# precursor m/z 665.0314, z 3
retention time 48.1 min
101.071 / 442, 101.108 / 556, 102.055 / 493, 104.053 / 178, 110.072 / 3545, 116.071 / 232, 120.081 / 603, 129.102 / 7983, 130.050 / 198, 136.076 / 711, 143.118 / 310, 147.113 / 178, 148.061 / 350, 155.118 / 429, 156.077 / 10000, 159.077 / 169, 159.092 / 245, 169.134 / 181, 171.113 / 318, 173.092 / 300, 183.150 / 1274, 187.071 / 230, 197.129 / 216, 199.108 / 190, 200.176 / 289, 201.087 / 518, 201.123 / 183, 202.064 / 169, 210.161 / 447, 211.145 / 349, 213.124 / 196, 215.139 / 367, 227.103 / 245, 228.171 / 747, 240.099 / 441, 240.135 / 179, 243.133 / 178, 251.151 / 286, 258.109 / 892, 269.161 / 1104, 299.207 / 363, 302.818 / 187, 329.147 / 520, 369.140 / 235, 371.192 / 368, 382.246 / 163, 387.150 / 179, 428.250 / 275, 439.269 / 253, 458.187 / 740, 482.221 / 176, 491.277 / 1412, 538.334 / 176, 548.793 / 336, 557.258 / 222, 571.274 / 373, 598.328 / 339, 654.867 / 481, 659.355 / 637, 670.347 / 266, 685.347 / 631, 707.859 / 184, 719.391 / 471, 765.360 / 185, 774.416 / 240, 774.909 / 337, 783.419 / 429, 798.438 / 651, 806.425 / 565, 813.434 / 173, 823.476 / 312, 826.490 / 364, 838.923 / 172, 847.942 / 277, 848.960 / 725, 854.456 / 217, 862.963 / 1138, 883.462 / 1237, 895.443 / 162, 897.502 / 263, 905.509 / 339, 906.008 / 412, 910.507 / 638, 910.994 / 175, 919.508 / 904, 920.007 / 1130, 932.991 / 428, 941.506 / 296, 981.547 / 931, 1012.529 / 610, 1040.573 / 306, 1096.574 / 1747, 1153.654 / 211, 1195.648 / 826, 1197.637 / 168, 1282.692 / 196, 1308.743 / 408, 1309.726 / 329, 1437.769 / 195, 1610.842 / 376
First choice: KVAEQELVDASERVGLLH
Match confidence: very high
Calculated monoisotopic mass: 1992.0640 Da; Share of listed intensity explained: 69%; Backbone bonds with an ion: 16 of 17; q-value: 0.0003; Residues the ladder does not order: E12-R13
Matched peaks:
156.077	y1
269.161	y2
382.246	y3
439.269	y4
538.334	y5
823.476	y7
910.507	y8
981.547	y9
491.277	y9(2+)
1096.574	y10
548.793	y10(2+)
1195.648	y11
598.328	y11(2+)
1308.743	y12
654.867	y12(2+)
1437.769	y13
719.391	y13(2+)
783.419	y14(2+)
847.942	y15(2+)
883.462	y16(2+)
932.991	y17(2+)
228.171	b2
299.207	b3
428.250	b4
685.347	b6
798.438	b7
897.502	b8
1012.529	b9
806.425	b15(2+)
862.963	b16(2+)
919.508	b17(2+)
251.151	y2-18
774.416	y14-18(2+)
774.909	y14-17(2+)
838.923	y15-18(2+)
210.161	b2-18
211.145	b2-17
854.456	b16-17(2+)
910.994	b17-17(2+)
101.108	a1
200.176	a2
659.355	precursor-17(3+)
143.118	int VA-28
159.077	int AS
171.113	int VA
173.092	int AE-28
187.071	int DA
201.087	int AE
215.139	int EL-28
240.099	int EQ-18
243.133	int EL
258.109	int EQ
329.147	int AEQ
369.140	int EQE-18
371.192	int QEL
387.150	int EQE
458.187	int AEQE
101.071	imm(Q)
102.055	imm(E)
110.072	imm(H)
920.007	b17(2+) iso1

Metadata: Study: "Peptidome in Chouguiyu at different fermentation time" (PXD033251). The sample was taken from Siniperca chuatsi. Fish homogenised in 0.01 M HCl, ethanol precipitation of protein, desalting, lyophilisation, Oasis HLB and MCX cleanup; Easy-nLC 1200 C18 90 min gradient, Q Exactive HF-X positive mode, m/z 350-1500, data-dependent top-20 MS/MS. Sample conditions: material: fermented fish (Chouguiyu); treatment: spontaneous fermentation; time: 8 days fermentation; extract: peptide extract (0.01 M HCl, ethanol deproteinised). The analysis was done without digesting the sample with a protease. Dissociation method: HCD.